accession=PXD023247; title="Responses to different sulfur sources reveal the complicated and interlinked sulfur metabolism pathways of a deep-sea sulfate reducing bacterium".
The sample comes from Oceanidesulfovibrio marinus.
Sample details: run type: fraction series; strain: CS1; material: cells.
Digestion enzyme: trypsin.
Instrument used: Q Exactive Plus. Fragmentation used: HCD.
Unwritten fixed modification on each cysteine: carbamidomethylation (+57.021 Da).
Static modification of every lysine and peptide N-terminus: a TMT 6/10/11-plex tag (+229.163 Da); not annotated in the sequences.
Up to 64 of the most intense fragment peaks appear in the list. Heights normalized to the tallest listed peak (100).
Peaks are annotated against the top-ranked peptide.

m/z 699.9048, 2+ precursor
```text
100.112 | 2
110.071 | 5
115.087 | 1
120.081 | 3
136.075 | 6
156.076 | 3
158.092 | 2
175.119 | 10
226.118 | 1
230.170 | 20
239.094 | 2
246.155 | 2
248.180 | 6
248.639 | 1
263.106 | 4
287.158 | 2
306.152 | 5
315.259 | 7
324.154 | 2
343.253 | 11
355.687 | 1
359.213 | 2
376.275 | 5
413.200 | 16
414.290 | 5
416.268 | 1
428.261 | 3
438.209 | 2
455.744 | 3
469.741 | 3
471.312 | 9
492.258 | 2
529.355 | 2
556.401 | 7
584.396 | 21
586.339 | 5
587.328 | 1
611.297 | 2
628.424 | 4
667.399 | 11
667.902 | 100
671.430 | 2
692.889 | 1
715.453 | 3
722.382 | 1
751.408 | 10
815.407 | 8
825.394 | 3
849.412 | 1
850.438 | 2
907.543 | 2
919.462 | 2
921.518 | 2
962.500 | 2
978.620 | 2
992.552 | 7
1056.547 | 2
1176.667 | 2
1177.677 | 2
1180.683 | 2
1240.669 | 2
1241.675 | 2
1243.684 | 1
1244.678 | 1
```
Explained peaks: 175.119 is y1 +R | 246.155 is y2 +A | 492.258 is y4 +VM(+15.99) | 815.407 is y7 +PPE | 1056.547 is y10 +AGI | 343.253 is b1 +I | 414.290 is b2 +A | 471.312 is b3 +G | 584.396 is b4 +I | 907.543 is b7 +PPE | 158.092 is y1-17 | 428.261 is y4-64 | 751.408 is y7-64 | 455.744 is y8-18(2+) | 921.518 is y9-64 | 992.552 is y10-64 | 315.259 is a1 | 556.401 is a4 | 667.902 is precursor-64(2+) | 324.154 is int PPE | 230.170 is cleaved tag
Match: IAGIPPEVM(+15.99)AR [99%]
PTMs: oxidation on M9
Elemental formula: C59[13C]4H108N15[15N]O17S
Intensity explained: 64%
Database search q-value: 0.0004
Order taken from the database: P5-E7, V8-M9